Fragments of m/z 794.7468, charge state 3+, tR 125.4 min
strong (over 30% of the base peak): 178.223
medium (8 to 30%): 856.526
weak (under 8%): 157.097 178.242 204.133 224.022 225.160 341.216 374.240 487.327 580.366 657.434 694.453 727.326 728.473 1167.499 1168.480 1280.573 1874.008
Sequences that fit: {"GVALGC[Carbamidomethyl]GHDNEGLFVGAAGLLGLGK": "90%"}
Calculated mass: 2381.2162 Da
Error: +1.0 ppm
Matched intensity: 26%
Bonds covered: 10 of 24
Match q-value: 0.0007
Order taken from the database: G1-V2, A3-L4, G5-G12, F14-V15, G16-A17, G19-L20, G22-L23, G24-K25
Annotated peaks: 157.097 -> b2 | 204.133 -> y2 | 341.216 -> b4 | 374.240 -> y4 | 487.327 -> y5 | 657.434 -> y7 | 728.473 -> y8 | 856.526 -> y10 | 1167.499 -> b12 | 1280.573 -> b13

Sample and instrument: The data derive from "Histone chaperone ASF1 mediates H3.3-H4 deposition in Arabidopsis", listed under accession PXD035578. Taxonomy: Arabidopsis thaliana. The sample: strain: Col-0; method: IP-MS, 140 min gradient, Orbitrap. Proteins were digested with trypsin. Fragment ions were generated by HCD.